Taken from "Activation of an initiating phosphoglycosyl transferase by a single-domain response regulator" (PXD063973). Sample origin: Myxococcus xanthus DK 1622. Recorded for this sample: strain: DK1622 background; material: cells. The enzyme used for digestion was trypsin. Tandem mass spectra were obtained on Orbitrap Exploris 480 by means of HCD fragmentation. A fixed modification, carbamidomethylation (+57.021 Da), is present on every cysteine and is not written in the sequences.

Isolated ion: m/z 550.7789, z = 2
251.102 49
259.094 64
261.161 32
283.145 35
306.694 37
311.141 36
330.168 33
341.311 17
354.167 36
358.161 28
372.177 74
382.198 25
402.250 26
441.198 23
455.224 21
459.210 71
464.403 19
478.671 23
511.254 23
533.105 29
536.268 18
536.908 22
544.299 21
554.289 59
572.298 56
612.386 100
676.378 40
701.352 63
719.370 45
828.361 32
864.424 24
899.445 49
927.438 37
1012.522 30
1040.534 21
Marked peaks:
- 372.177: int(EEL)
- 459.210: b4+
- 701.352: b6-H2O+
- 554.289: b5-H2O+
- 572.298: b5+
- 719.370: b6+
- 354.167: int(EEL-H2O)
- 330.168: b3+
- 358.161: int(VEE)
- 382.198: y3+
- 864.424: b7-H2O+
- 441.198: b4-H2O+
- 511.254: y4-H2O+
- 544.299: a5+
Proposed sequence: TVEELFYSL
ID confidence: almost certain, 98%
Mods: none | Elemental formula: C52H77N9O17 | Precursor error: -0.4 ppm | Explained intensity: 44% | Cleavages seen: 4 of 8 | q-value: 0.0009 | From protein: 2-oxoisovalerate dehydrogenase complex, E1 component, beta subunit (MXAN_4565, Q1D3P0) | Position in protein: 300-308 | Protein's organism: Myxococcus xanthus | Neutral mass: 1099.543 Da | Cleavage: one end was not made by the enzyme | Order taken from the database: T1-E3, Y7-L9